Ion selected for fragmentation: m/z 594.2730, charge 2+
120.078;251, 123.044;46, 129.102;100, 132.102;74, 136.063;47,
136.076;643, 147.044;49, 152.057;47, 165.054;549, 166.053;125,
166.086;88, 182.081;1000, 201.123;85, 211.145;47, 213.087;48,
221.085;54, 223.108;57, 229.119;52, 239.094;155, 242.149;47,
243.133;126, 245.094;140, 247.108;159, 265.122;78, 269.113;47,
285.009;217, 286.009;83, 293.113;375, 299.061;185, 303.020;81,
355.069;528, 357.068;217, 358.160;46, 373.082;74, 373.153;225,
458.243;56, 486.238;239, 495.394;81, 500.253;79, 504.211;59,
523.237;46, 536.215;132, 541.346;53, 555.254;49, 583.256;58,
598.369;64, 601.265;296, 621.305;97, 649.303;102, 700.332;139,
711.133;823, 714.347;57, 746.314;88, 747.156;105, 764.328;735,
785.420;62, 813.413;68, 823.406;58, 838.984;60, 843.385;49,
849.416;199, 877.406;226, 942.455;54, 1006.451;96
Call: YPM[Oxidation]QLDLEY
ID confidence: 99%
PTMs: oxidation on M3; Theoretical neutral mass: 1186.5216 Da; Matched intensity: 47%; Bond coverage: 5 of 8; Protein match: Evolutionarily conserved signaling intermediate in Toll pathway, mitochondrial (ECSIT, Q9BQ95)
Interpreted peaks:
120.078;251 n/a, 123.044;46 n/a, 129.102;100 n/a, 132.102;74 n/a, 136.063;47 n/a,
136.076;643 imm Y, 147.044;49 n/a, 152.057;47 n/a, 165.054;549 n/a, 166.053;125 n/a,
166.086;88 n/a, 182.081;1000 y1, 201.123;85 n/a, 211.145;47 n/a, 213.087;48 n/a,
221.085;54 n/a, 223.108;57 n/a, 229.119;52 n/a, 239.094;155 n/a, 242.149;47 n/a,
243.133;126 n/a, 245.094;140 n/a, 247.108;159 n/a, 265.122;78 n/a, 269.113;47 n/a,
285.009;217 n/a, 286.009;83 n/a, 293.113;375 y2-H2O, 299.061;185 n/a, 303.020;81 n/a,
355.069;528 n/a, 357.068;217 n/a, 358.160;46 int DLE, 373.082;74 n/a, 373.153;225 int PM[Oxidation]Q,
458.243;56 n/a, 486.238;239 int PM[Oxidation]QL, 495.394;81 n/a, 500.253;79 n/a, 504.211;59 int M[Oxidation]QLD,
523.237;46 n/a, 536.215;132 b4, 541.346;53 n/a, 555.254;49 n/a, 583.256;58 n/a,
598.369;64 n/a, 601.265;296 int PM[Oxidation]QLD, 621.305;97 a5, 649.303;102 b5, 700.332;139 b6-CH4SO,
711.133;823 n/a, 714.347;57 int PM[Oxidation]QLDL, 746.314;88 b6-H2O, 747.156;105 n/a, 764.328;735 b6,
785.420;62 n/a, 813.413;68 b7-CH4SO, 823.406;58 n/a, 838.984;60 n/a, 843.385;49 n/a,
849.416;199 a7, 877.406;226 b7, 942.455;54 b8-CH4SO, 1006.451;96 b8

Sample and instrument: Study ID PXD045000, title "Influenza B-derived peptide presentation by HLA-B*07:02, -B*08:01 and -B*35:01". Organism(s): Homo sapiens. Cryomilled cell lysis, HLA-I immunoaffinity purification with W6/32, acid elution, RP-HPLC fractionation pooled into 9 pools, iRT peptides spiked; DDA LC-MS/MS on Q Exactive Plus. Sample details: strain: C1R.B*35:01; material: B-lymphoblastoid cells; genotype: transfected with HLA-B*35:01; treatment: uninfected; extract: HLA class I peptides immunopurified with W6/32 antibody; fraction: pool 7. Note that the peptides were measured with no protease digestion.